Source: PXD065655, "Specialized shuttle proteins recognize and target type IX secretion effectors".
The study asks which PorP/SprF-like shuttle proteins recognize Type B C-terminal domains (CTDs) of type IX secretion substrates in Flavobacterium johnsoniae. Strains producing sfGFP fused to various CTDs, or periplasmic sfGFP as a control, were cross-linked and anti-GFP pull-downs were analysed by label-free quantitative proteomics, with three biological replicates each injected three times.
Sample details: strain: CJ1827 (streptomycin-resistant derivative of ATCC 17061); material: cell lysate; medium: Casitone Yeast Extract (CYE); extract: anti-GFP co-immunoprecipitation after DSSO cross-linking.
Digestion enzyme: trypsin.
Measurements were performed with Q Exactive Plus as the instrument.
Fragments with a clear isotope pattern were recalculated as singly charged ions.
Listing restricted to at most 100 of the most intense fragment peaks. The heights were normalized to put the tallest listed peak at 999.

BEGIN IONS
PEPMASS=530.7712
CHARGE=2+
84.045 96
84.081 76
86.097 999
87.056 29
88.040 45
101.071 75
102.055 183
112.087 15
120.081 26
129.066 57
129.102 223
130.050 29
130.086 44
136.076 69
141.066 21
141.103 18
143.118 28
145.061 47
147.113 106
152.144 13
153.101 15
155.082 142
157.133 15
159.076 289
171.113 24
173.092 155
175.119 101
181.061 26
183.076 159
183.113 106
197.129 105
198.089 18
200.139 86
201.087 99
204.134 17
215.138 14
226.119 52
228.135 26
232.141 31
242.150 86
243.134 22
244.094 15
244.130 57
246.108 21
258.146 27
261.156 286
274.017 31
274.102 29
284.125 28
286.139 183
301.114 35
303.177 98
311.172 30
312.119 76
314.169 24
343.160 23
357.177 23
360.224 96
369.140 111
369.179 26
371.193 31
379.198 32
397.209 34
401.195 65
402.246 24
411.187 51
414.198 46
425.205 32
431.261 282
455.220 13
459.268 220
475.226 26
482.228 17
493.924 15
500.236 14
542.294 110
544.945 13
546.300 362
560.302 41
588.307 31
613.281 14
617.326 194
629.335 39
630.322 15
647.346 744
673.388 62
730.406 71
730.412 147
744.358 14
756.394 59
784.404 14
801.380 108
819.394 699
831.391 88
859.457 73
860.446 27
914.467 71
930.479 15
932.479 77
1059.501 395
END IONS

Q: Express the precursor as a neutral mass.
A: That works out to 1059.528 Da: (m/z − 1.00728) × 2.

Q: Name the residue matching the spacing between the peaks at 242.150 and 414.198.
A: The difference is 172.048, which corresponds to aspartate (D) with carbamidomethylation, residue mass 172.048.

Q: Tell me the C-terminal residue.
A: R, that is, arginine.

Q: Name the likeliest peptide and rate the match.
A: GALD[Carbamidomethyl]TSGVAGR
Confidence: fairly confident
Not ruled out: none close

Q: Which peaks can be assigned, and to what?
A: imm(L/I) = 86.097; y7 = 647.346; y8 = 819.394; y6 = 546.300; y5 = 459.268; int(LD[Carbamidomethyl]) = 286.139; y8-H2O = 801.380; y1 = 175.119; y3 = 303.177; b3 = 242.150; y9 = 932.479; a2 = 101.071; y9-H2O = 914.467; y8-H2O++ = 401.195; b2 = 129.066; int(SGV) = 244.130; int(SGV-H2O) = 226.119; int(SG) = 145.061; b4 = 414.198; y7-H2O = 629.335; y2 = 232.141; int(D[Carbamidomethyl]T) = 274.102; int(VA-CO) = 143.118; int(LD[Carbamidomethyl]-CO) = 258.146; int(GVA) = 228.135; int(VA) = 171.113; y4 = 402.246; int(ALD[Carbamidomethyl]) = 357.177; int(TSG) = 246.108; imm(R-NH3) = 112.087; y7-NH3 = 630.322

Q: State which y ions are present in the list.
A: y1, y2, y3, y4, y5, y6, y7, y8 and y9.

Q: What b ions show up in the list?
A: b2, b3 and b4.

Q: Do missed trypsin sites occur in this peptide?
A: Zero.

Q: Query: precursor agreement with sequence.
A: With a calculated m/z of 530.7727, the error comes to -2.9 ppm.